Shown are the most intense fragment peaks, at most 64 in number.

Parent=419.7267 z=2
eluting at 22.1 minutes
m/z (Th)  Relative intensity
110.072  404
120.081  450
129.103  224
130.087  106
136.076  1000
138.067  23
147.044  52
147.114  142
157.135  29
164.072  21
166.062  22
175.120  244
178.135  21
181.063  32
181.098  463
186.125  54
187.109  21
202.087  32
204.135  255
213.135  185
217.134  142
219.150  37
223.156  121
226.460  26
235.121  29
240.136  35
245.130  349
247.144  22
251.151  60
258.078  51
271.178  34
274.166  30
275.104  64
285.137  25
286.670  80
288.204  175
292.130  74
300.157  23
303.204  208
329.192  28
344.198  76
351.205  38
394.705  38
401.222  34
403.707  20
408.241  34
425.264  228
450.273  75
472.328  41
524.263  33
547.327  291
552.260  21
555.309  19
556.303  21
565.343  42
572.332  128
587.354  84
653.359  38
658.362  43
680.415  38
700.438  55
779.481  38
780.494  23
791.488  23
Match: YQPFVGK
Assignment confidence: 98%
Modified residues: none
Chemical formula: C41H59N9O10
Calculated monoisotopic mass: 837.4385 Da
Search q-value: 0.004
Precursor neutral mass: 837.439 Da
Residues whose order the peaks leave open: Y1-Q2
What each peak is: imm(F) (120.08) | y1-H2O (129.10) | y1-NH3 (130.09) | imm(Y) (136.08) | y1 (147.11) | y2-H2O (186.13) | y2-NH3 (187.11) | y2 (204.14) | PF-CO internal (217.13) | FV-CO internal (219.15) | PF internal (245.13) | FV internal (247.14) | y5^2 (274.17) | b2-NH3 (275.10) | b2 (292.13) | y3 (303.20) | PFV internal (344.20) | PFVG internal (401.22) | y4 (450.27) | y5 (547.33) | y6-NH3 (658.36)

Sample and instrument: Digestion protease: trypsin. The fragments were produced by HCD.